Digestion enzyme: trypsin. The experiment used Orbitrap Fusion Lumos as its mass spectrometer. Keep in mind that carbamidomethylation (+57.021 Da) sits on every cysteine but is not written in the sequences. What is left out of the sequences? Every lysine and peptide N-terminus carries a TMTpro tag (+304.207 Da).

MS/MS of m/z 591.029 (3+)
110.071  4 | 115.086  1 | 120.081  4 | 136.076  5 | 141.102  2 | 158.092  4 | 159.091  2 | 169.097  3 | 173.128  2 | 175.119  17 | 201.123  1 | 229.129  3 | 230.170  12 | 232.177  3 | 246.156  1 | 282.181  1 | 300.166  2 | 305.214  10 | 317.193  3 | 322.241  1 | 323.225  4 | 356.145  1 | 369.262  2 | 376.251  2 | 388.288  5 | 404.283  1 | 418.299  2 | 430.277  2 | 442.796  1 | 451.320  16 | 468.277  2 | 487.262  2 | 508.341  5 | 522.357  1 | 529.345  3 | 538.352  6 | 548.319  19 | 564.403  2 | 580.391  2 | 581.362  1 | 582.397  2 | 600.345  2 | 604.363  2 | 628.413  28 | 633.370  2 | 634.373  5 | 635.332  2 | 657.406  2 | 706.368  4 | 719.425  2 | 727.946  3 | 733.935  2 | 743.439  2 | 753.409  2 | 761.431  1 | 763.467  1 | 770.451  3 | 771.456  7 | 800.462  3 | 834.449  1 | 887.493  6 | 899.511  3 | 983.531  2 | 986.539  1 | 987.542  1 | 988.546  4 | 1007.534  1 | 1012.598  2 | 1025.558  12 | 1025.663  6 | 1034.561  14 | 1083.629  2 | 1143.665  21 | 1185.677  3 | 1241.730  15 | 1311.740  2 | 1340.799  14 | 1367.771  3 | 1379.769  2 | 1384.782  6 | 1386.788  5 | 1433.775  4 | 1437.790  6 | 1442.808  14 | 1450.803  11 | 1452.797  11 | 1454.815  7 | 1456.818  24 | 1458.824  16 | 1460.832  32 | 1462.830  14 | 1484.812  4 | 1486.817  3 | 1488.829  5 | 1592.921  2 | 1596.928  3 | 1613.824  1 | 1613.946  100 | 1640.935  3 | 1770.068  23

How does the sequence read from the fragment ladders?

From precursor m/z 591.029 and charge 3+, the neutral mass comes to 1770.065 Da.

In the y series, reading runs from the C-terminus and begins at water plus a proton (19.018):
y1 175.119: +156.101 = R
y2 246.156: +71.037 = A
y3 317.193: +71.037 = A
y4 430.277: +113.084 = L/I
y5 529.345: +99.068 = V
y6 628.413: +99.068 = V
y7 743.439: +115.026 = D
y8 800.462: +57.023 = G
y9 887.493: +87.031 = S
y10 1034.561: +147.068 = F
Delta mass, final y ion to intact peptide (MH+): 736.51 = K(+304.21) with the terminal +304.21

KFSGDVVLAAR is the matched peptide, and its calculated mass is 1770.065 Da. The steps do not tell L from I, so the letters chosen there are not shown by the ladders.

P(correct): 99%
Peak labels:
y6	628.413
b5	1143.665
y1	175.119
y10	1034.561
intact tag	305.214
y9	887.493
y1-NH3	158.092
imm. F	120.081
y2-NH3	229.129
y8	800.462
b8++	727.946
y5	529.345
y3	317.193
y4	430.277
b1++	369.262
y3-NH3	300.166
y7	743.439
y2	246.156
b9++	763.467
b2++	442.796